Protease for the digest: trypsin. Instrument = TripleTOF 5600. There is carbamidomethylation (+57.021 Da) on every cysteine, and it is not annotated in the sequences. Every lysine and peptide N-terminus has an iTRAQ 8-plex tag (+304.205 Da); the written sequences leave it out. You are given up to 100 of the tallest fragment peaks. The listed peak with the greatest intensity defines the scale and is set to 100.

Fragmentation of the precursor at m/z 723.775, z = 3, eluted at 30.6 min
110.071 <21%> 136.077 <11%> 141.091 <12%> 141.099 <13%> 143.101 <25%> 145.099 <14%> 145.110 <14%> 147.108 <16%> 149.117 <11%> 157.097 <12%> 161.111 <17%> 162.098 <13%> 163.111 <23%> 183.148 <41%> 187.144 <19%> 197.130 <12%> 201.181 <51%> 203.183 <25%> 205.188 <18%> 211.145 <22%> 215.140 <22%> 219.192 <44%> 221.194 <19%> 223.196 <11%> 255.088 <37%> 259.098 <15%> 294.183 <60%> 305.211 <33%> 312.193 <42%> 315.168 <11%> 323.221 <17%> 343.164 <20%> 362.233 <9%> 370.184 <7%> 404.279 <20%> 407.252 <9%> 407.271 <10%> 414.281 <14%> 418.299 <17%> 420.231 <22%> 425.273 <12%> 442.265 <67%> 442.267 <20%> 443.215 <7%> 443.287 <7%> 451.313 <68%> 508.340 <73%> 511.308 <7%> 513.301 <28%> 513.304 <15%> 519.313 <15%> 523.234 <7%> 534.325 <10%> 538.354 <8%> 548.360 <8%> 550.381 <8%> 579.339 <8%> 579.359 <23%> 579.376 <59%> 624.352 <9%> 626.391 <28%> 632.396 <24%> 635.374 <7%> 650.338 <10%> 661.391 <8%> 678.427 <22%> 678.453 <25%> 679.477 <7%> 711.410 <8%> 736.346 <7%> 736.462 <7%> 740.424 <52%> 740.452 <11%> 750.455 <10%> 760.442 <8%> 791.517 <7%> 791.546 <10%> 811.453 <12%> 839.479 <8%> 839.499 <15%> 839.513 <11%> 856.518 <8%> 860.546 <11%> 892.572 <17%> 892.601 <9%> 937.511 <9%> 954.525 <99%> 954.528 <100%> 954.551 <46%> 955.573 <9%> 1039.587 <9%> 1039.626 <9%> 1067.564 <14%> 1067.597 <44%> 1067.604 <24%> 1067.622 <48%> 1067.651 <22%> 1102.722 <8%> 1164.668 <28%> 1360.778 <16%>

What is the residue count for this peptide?
Residue count: 15.

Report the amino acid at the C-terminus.
Lysine [K].

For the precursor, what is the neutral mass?
Multiplying (m/z − 1.00728) by 3 gives a neutral mass of 2168.303 Da.

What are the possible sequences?
HALNVDIPITLVAGK
Reliability: high, 99%
Alternatives: n/a

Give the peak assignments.
imm. H (110.07); PIT-H2O internal (294.18); tag ion (305.21); PIT internal (312.19); a1 (414.28); IPIT internal (425.27); b1 (442.27); y1 (451.31); y2 (508.34); b2 (513.30); y3 (579.38); b3 (626.39); y4 (678.45); b4 (740.42); y5 (791.52); b5 (839.50); y6 (892.57); b6-NH3 (937.51); b6 (954.53); b7 (1067.62); y8 (1102.72); b8 (1164.67); b10-H2O (1360.78)